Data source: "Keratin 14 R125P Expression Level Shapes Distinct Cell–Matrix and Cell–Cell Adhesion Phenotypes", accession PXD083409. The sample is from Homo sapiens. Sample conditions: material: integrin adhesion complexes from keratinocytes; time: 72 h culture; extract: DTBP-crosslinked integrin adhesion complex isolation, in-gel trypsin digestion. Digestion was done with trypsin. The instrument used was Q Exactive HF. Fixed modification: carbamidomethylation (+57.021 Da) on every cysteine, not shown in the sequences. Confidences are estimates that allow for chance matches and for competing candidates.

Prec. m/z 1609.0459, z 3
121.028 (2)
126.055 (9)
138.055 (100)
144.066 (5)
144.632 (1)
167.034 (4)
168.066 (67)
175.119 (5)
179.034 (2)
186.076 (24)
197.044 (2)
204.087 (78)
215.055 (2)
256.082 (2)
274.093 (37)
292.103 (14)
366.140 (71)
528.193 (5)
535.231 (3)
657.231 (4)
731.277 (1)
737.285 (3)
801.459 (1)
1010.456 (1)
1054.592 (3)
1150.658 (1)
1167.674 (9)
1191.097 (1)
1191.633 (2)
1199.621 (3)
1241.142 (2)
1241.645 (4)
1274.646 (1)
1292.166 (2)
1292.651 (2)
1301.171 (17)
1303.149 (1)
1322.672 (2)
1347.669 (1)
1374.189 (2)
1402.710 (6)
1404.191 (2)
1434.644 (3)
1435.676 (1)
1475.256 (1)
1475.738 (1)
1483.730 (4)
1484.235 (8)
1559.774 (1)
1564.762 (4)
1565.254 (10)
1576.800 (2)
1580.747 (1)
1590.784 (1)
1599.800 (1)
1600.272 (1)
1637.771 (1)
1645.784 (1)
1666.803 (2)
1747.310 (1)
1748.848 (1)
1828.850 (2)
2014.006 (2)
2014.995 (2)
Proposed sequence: KIESINQQLLPLGN[Glycan:HexNAc5Hex6Fuc1NeuAc1]ISDNMDR at M+2
Confidence in the match: 90%
Elemental formula: C194H324N36O102S | Cleavages seen: 5 of 20
Peak assignments:
ion	m/z
y1	175.119
y4	535.231
y6	737.285
b9	1054.592
b10	1167.674
b10-NH3	1150.658
ox HexNAc fragment	138.055
ox HexNAc fragment	144.066
ox HexNAc-2H2O	168.066
ox HexNAc-H2O	186.076
ox HexNAc	204.087
ox NeuAc-H2O	274.093
ox NeuAc	292.103
ox HexHexNAc	366.140
ox Hex2HexNAc	528.193
ox HexHexNAcNeuAc	657.231
Y0 2+	1199.621
Y1 2+	1301.171
Y1+Fuc 2+	1374.189
Y2 2+	1402.710
Y2+Fuc 2+	1475.738
Y3 2+	1483.730
Y4 2+	1564.762
Y5 2+	1645.784
Y3 2+ isotope	1484.235
Y4 2+ isotope	1565.254